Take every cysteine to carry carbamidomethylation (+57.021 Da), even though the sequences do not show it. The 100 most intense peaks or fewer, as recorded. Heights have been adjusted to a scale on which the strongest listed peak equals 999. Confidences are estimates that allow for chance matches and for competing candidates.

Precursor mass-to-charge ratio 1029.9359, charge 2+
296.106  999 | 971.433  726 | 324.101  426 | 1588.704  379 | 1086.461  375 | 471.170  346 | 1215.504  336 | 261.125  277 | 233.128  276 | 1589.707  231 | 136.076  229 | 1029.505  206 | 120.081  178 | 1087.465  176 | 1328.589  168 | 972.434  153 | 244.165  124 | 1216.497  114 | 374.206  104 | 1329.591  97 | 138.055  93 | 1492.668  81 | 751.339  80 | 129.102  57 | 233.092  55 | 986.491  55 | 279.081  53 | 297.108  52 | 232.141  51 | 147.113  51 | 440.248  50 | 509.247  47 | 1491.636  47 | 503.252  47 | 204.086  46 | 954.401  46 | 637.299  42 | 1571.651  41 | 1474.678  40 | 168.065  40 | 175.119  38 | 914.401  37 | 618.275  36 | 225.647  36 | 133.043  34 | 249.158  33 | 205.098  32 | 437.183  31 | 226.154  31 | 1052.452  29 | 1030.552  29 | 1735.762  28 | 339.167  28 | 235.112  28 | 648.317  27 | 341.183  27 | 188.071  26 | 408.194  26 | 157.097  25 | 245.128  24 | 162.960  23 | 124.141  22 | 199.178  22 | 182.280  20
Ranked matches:
#1 CYFPYLEN(+0.98)GYNQNYGR, 99%
Mods: deamidation on N8
Molecular formula: C93H123N23O29S
Precursor mass error: -0.3 ppm
Explained intensity: 77%
Bond coverage: 9 of 15
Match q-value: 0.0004
Precursor neutral mass: 2057.857 Da
Order not shown by the fragments: C1-Y2, P4-Y5, G9-Q12, N13-Y14
Peak labels: y_1 = 175.119, y_2 = 232.141, y_4 = 509.247, y_8 = 971.433, y_9 = 1086.461, y_10 = 1215.504, y_11 = 1328.589, y_13 = 1588.704, y_14 = 1735.762, b_2 = 324.101, b_3 = 471.170, y_8-NH3 = 954.401, a_1 = 133.043, a_2 = 296.106, internal-PY-CO = 233.128, internal-FP = 245.128, internal-PY = 261.125, internal-PYL = 374.206, internal-YFP = 408.194, internal-PYLE = 503.252, internal-PYLEN(+0.98) = 618.275, imm. F = 120.081, imm. Y = 136.076, a_2 M+1 = 297.108, y_8 M+1 = 972.434, y_9 M+1 = 1087.465, y_11 M+1 = 1329.591, y_13 M+1 = 1589.707

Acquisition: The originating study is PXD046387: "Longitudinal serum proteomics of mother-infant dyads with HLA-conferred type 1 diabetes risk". Source species: Homo sapiens. The sample: material: serum; clinical group: HLA-conferred type 1 diabetes risk. Protease used: trypsin. Fragment spectra were generated by HCD and measured on Q Exactive HF.